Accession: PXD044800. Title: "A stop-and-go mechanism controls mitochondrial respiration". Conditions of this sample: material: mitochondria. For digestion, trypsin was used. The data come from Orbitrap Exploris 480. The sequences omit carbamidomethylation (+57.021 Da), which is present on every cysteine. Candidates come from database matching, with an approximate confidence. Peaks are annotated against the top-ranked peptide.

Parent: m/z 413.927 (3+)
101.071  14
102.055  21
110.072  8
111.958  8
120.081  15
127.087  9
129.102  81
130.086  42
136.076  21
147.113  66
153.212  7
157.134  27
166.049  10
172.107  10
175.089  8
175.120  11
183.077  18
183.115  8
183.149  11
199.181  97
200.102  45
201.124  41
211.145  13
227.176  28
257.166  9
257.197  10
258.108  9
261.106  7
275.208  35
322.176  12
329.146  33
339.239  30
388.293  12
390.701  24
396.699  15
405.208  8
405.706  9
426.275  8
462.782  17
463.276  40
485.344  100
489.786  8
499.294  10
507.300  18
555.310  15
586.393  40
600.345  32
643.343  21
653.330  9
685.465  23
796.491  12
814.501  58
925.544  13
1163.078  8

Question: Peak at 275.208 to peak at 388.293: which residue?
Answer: The difference is 113.085, which corresponds to leucine or isoleucine (L/I), residue mass 113.084.

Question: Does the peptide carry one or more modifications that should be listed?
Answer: The answer is no.

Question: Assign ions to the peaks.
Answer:
y1 +K 147.113
y2 +K 275.208
y3 +L 388.293
y4 +P 485.344
y5 +T 586.393
y6 +V 685.465
y7 +E 814.501
y9++ +AQ 507.300
b2 +LL 227.176
b4 +AQ 426.275
b5 +E 555.310
y1-H2O 129.102
y1-NH3 130.086
y2-H2O 257.197
y7-H2O 796.491
y8-NH3 925.544
y8-H2O++ 462.782
y8-NH3++ 463.276
a2 199.181
int. AQ-CO 172.107
int. VT-H2O 183.115
int. PL-CO 183.149
int. AQ 200.102
int. VT 201.124
int. PL 211.145
int. QE 258.108
int. AQE 329.146
int. PLK 339.239
immonium Q 101.071
immonium E 102.055

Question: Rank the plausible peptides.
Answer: LLAQEVTPLKK (99%)